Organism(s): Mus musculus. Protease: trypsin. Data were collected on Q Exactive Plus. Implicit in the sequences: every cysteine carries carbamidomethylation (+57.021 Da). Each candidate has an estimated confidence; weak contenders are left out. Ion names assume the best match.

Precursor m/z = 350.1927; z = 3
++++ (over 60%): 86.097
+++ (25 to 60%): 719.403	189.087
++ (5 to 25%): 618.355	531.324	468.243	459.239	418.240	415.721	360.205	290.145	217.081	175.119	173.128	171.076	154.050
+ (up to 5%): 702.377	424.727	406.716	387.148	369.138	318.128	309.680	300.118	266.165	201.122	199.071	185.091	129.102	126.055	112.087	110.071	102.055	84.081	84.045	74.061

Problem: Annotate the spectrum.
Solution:
175.119  y1 +R
290.145  y2 +D
418.240  y3 +K
531.324  y4 +I
266.165  y4^2
618.355  y5 +S
309.680  y5^2
719.403  y6 +T
360.205  y6^2
424.727  y7^2 +E
468.243  y8^2 +S
201.122  b2 +LS
702.377  y6-NH3
415.721  y7-H2O^2
459.239  y8-H2O^2
173.128  a2
171.076  internal TS-H2O
189.087  internal TS
199.071  internal SE-H2O
217.081  internal SE
300.118  internal SET-H2O
318.128  internal SET
74.061  immonium T
84.045  immonium E-H2O
84.081  immonium K-NH3
86.097  immonium L/I
102.055  immonium E
112.087  immonium R-NH3

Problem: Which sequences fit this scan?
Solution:
  LSETSIKDR - 99%